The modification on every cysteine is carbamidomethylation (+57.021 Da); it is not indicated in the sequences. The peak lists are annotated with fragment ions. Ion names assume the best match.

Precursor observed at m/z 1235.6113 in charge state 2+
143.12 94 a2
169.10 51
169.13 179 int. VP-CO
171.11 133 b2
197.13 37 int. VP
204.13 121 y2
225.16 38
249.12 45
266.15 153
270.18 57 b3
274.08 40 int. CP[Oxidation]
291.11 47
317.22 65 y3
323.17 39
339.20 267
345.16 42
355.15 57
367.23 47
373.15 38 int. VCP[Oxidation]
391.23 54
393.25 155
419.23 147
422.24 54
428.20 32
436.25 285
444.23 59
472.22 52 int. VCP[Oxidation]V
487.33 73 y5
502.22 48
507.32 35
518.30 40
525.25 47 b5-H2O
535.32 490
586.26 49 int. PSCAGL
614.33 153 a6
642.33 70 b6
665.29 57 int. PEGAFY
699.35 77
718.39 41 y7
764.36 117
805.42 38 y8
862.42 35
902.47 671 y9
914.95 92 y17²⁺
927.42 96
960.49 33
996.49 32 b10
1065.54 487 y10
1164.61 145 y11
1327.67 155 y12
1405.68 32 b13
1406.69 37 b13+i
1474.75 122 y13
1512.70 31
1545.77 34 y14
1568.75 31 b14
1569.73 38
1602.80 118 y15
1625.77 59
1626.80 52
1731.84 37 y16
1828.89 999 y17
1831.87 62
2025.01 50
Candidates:
  GIVCP[Oxidation]VPEGAFYVYPSCAGLIGK: 0.70
Precursor neutral mass: 2469.208 Da

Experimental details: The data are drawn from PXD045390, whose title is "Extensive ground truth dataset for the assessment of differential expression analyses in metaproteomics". Digestion enzyme: trypsin. How were the spectra acquired? On Orbitrap Exploris 480, using HCD.